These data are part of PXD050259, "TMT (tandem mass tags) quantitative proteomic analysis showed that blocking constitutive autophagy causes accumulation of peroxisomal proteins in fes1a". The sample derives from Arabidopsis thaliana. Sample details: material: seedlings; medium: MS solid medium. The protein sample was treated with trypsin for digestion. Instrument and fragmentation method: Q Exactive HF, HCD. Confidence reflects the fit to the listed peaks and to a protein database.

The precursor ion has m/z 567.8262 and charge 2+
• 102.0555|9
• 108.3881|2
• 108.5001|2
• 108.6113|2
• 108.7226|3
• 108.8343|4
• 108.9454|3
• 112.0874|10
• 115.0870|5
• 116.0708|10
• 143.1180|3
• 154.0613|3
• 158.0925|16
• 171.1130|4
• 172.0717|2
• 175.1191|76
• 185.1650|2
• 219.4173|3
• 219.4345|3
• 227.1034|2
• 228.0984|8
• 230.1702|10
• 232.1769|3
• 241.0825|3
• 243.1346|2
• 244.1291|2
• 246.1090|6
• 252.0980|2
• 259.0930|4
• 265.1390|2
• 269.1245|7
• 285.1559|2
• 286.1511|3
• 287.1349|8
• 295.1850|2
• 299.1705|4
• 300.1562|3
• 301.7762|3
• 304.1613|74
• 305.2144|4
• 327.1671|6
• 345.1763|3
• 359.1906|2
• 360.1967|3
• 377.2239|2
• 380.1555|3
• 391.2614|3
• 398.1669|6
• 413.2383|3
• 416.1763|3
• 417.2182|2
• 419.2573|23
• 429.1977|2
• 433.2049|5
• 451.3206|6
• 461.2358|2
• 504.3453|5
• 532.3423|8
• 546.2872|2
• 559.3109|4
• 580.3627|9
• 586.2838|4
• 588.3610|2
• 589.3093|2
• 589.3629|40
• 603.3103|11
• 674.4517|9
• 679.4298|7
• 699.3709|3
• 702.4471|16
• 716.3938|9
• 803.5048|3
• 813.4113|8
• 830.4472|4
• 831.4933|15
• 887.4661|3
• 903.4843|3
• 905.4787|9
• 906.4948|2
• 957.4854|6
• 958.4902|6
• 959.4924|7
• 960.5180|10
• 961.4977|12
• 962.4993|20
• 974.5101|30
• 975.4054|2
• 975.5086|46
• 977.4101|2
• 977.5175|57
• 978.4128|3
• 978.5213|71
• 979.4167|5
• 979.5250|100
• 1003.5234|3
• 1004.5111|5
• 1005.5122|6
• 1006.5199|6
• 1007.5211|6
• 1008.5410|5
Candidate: [TMTpro]-NIGIEER
Probability correct: 98%
Lower-ranked matches: n/a
Elemental formula: C42[13C]7H84N12[15N]2O16 | Monoisotopic mass: 1133.6365 Da | Explained intensity: 38% | Bond coverage: 6 of 6 | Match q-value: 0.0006 | Precursor neutral mass: 1133.638 Da
Identified fragments: 175.12 -> y(1), 304.16 -> y(2), 589.36 -> b(3), 419.26 -> b(1), 158.09 -> y(1)-NH3, 702.45 -> b(4), 831.49 -> b(5), 603.31 -> y(5), 112.09 -> immonium R-NH3, 716.39 -> y(6), 674.45 -> a(4), 102.06 -> immonium E, 532.34 -> b(2), 287.13 -> y(2)-NH3, 433.20 -> y(3), 504.35 -> a(2), 559.31 -> parent-NH3++, 586.28 -> y(5)-NH3, 305.21 -> intact tag, 286.15 -> y(2)-H2O, 699.37 -> y(6)-NH3, 416.18 -> y(3)-NH3, 413.24 -> IGIE internal, 391.26 -> a(1), 300.16 -> GIE internal, 546.29 -> y(4), 429.20 -> GIEE internal